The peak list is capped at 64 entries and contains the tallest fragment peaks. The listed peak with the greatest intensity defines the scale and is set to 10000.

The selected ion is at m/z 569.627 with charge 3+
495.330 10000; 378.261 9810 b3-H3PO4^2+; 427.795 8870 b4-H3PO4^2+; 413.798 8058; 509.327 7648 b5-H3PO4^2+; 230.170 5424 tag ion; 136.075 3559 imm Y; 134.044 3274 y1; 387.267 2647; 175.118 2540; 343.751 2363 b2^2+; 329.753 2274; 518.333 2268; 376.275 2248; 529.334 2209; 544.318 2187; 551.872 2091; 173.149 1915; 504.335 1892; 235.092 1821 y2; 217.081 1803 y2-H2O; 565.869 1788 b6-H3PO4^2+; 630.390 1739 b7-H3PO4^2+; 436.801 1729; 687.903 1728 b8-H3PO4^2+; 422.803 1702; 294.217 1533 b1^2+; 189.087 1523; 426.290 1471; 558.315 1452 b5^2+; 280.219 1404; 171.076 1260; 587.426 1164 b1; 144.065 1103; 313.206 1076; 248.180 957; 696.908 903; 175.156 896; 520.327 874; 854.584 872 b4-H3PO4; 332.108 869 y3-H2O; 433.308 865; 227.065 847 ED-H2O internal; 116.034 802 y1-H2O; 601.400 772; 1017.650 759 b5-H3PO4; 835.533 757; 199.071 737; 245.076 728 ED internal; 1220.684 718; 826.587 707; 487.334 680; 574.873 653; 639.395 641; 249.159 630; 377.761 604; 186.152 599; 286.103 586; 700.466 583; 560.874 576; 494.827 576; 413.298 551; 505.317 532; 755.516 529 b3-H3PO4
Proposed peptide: [+229.1629]-K[+229.1629]VS[+79.9663]VYLEDTD
Assignment confidence: confident, 99%
Modified residues: a TMT 6/10/11-plex tag on the N-terminus, a TMT 6/10/11-plex tag on K1 and phosphorylation on S3; Chemical formula: C67[13C]8H122N13[15N]2O27P; Theoretical neutral mass: 1705.8581 Da; Intensity explained: 47%; Observed mass: 1705.859 Da

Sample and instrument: The sample was sourced from Homo sapiens. Experimental condition: strain: HuCCT1; material: biliary tract cancer cells; extract: IMAC phosphopeptide enrichment. The protein sample was treated with trypsin for digestion. Which instrument? Q Exactive.